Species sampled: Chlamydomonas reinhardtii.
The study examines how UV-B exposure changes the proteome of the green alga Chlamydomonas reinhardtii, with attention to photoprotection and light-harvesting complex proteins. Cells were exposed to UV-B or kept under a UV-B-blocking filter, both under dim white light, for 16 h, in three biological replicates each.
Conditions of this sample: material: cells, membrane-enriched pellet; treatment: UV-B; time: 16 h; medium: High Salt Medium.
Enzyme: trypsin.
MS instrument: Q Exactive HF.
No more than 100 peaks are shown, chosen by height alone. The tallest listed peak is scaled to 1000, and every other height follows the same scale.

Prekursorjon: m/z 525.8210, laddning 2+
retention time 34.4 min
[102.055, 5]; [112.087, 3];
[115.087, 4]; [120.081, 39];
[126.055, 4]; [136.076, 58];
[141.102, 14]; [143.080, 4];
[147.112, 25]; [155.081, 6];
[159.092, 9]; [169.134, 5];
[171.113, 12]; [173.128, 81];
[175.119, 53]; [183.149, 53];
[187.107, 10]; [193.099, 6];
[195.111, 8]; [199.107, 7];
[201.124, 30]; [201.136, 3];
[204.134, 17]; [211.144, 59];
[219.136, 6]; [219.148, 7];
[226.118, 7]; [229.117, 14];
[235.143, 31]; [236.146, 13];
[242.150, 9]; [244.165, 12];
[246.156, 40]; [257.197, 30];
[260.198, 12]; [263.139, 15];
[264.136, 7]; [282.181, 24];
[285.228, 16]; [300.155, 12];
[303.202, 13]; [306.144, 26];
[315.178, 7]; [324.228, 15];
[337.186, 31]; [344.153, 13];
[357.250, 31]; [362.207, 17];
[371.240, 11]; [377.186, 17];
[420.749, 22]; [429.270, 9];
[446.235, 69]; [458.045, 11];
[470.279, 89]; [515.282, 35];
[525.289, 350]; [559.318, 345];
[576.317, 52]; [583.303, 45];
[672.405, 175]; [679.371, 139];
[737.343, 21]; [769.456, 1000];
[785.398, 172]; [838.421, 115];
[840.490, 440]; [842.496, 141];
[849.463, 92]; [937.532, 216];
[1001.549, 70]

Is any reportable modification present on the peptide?
No, none.

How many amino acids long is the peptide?
Number of residues: 10.

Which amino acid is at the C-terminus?
Arginine, symbol R.

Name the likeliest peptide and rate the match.
IPAPLLAEAR
Confidence in the match: secure

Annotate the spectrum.
- Imm-E, 102.055
- Imm-R-NH3, 112.087
- y1, 175.119
- a2, 183.149
- b2, 211.144
- y2, 246.156
- b3, 282.181
- internal PLL, 324.228
- y8++, 420.749
- y4, 446.235
- y5, 559.318
- y6, 672.405
- y7, 769.456
- y8, 840.490

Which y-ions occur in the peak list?
y1, y2, y4, y5, y6, y7 and y8.

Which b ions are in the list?
b2 and b3.